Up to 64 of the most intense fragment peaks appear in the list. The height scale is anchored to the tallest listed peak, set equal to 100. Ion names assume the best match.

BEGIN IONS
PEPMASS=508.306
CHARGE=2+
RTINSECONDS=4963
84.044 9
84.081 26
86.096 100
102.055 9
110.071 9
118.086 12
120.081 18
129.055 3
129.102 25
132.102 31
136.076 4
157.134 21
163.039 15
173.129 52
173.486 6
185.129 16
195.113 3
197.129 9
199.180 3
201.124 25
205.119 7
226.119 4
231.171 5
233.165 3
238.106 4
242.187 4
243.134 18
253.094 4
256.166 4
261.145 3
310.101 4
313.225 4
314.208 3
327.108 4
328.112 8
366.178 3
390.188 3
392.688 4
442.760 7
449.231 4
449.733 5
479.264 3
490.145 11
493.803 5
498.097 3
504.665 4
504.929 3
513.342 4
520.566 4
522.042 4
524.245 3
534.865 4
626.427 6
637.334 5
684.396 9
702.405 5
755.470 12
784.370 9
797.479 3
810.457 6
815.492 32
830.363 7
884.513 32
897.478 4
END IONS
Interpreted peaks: y1 at 132.102, y2 at 261.145, y3 at 390.188, y6 at 702.405, y7 at 815.492, b2 at 201.124, b3 at 314.208, b5 at 513.342, b6 at 626.427, b7 at 755.470, b8 at 884.513, b8^2+ at 442.760, y2-H2O at 243.134, y6-H2O at 684.396, y7-H2O at 797.479, a2 at 173.129, int. AI-CO at 157.134, int. AI at 185.129, int. LK at 242.187, int. LKA at 313.225, E-H2O immonium at 84.044, K-NH3 immonium at 84.081, L/I immonium at 86.096, E immonium at 102.055
Sequences that fit:
1. SILKAIEEI | high, 99%
Modified residues: none
Molecular formula: C46H82N10O15
Share of listed intensity explained: 64%
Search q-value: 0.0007
Observed mass: 1014.597 Da
Order not shown by the fragments: S1-I2, K4-A5

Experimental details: Species of origin: Homo sapiens. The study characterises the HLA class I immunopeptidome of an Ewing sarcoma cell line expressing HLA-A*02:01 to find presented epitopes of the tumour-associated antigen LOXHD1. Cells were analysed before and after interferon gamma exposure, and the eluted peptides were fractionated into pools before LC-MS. Conditions of this sample: run type: fraction series; strain: SK-N-MC expressing HLA-A*02:01; material: cells; health: Ewing sarcoma; treatment: interferon gamma; dose: 100 IU/mL; time: 24 h; extract: HLA class I peptides (bb7.2 immunoprecipitation); fraction: 5. Was there a digestion step? No, the peptides were measured without protease treatment. Fragmentation: HCD; instrument: Orbitrap Fusion.